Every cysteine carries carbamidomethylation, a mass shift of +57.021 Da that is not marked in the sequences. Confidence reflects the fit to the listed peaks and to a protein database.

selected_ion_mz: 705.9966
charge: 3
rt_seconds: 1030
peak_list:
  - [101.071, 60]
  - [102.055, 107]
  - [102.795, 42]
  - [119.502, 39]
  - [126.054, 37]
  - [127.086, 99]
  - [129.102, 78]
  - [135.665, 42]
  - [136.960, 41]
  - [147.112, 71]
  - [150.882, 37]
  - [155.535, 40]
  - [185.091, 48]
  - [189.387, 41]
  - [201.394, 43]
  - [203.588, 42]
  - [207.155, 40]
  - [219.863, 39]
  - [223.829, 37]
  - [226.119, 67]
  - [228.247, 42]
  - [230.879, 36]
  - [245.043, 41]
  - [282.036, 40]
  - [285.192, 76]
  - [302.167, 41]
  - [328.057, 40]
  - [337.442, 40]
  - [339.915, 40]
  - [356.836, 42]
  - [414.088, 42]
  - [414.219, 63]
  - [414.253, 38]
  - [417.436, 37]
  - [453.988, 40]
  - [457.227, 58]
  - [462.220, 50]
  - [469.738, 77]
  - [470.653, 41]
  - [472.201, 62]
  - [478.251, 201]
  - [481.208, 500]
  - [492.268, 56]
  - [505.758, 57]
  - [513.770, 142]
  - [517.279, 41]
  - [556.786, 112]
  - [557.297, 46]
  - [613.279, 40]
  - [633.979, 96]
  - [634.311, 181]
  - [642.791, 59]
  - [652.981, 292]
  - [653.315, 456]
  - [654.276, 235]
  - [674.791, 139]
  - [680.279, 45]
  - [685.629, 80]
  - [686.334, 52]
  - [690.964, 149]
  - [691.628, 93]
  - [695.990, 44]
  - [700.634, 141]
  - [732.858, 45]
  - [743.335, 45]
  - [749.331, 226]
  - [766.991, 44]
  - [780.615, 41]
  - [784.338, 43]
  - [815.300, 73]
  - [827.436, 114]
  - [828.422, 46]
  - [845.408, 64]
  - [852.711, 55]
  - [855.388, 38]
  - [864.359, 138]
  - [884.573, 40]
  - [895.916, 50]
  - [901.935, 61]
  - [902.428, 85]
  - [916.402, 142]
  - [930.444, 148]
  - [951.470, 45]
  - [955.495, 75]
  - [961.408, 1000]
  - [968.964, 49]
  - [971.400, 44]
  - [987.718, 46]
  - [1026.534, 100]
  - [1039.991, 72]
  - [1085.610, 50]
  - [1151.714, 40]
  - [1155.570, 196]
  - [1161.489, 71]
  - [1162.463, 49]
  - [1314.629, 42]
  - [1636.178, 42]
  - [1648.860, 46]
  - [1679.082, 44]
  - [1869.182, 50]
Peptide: (carb)-LKQREEQAEPDGTEEADK, 99%
Calculated monoisotopic mass: 2114.9716 Da | Bond coverage: 9 of 17 | Protein match: Myosin-7 (MYH7, P12883) | Species: Homo sapiens | Order taken from the database: L1-K2, Q3-E6, G12-E14, E15-D17
Peak identities: 147.11: y1, 462.22: y4, 749.33: y7, 864.36: y8, 961.41: y9, 481.21: y9++, 1161.49: y11, 916.40: y16++, 285.19: b2, 827.44: b6, 414.22: b6++, 955.50: b7, 478.25: b7++, 1026.53: b8, 513.77: b8++, 1155.57: b9, 472.20: y9-H2O++, 469.74: b7-NH3++, 129.10: a1, 101.07: imm(Q), 102.06: imm(E)

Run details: The biological material was derived from Homo sapiens. Sample conditions: clinical group: histologically normal; time: adult; material: esophagus; extract: SDS-PAGE gel protein fractionation; method: gel fractionation, LTQ Orbitrap Velos; fraction: 19. Enzymatic digestion was performed using trypsin. Fragmentation method: HCD.